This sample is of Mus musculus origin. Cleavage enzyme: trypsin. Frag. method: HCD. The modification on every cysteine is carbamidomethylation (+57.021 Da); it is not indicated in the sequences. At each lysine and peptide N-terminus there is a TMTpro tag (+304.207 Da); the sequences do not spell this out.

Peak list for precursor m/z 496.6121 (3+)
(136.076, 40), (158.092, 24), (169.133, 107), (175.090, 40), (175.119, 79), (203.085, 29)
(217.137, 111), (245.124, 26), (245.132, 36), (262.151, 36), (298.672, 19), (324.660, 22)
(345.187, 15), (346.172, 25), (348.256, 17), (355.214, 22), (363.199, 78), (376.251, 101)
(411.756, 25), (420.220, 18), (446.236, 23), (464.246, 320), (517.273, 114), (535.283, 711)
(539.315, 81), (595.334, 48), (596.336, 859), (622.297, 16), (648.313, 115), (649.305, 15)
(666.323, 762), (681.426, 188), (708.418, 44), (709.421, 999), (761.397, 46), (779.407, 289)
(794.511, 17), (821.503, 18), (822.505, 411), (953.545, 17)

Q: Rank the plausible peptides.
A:
* AYGILMATTSR (99%)

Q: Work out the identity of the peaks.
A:
mz,ion
175.119,y(1)
262.151,y(2)
363.199,y(3)
464.246,y(4)
535.283,y(5)
666.323,y(6)
779.407,y(7)
376.251,b(1)
539.315,b(2)
596.336,b(3)
709.421,b(4)
822.505,b(5)
953.545,b(6)
158.092,y(1)-NH3
245.124,y(2)-NH3
345.187,y(3)-H2O
346.172,y(3)-NH3
446.236,y(4)-H2O
517.273,y(5)-H2O
648.313,y(6)-H2O
324.660,y(6)-H2O²⁺
761.397,y(7)-H2O
348.256,a(1)
681.426,a(4)
794.511,a(5)
175.090,int. MA-CO
203.085,int. MA
217.137,int. LM-CO
245.132,int. LM
136.076,Imm-Y

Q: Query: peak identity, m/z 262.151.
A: The peak at m/z 262.151 belongs to y(2), i.e. the last 2 residues (SR), charge 1+.